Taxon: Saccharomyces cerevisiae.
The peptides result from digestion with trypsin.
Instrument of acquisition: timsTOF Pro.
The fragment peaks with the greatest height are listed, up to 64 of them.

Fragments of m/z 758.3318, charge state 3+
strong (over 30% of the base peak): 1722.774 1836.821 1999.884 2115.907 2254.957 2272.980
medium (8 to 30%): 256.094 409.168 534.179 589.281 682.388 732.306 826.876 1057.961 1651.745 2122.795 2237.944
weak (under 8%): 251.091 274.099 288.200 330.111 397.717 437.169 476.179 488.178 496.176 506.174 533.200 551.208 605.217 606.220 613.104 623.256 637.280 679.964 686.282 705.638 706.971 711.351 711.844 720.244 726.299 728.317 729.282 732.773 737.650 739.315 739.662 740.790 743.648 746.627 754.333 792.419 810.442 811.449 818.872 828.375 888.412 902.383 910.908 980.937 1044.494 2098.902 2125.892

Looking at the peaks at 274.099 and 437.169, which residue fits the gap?
The gap amounts to 163.070; the matching residue is tyrosine (Y) at residue mass 163.063.

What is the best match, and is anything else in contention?
GTDYNADDLMHDDQPFYKK (confidence 99%)

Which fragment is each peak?
682.388 -> y5; 810.442 -> y6; 589.281 -> y9++; 711.351 -> y11++; 1651.745 -> y13; 1722.774 -> y14; 1836.821 -> y15; 1999.884 -> y16; 1057.961 -> y17++; 705.638 -> y17+++; 274.099 -> b3; 437.169 -> b4; 551.208 -> b5; 256.094 -> b3-H2O; 533.200 -> b5-H2O; 534.179 -> b5-NH3; 605.217 -> b6-NH3; 720.244 -> b7-NH3; 409.168 -> a4; 2272.980 -> prec; 496.176 -> int HDDQ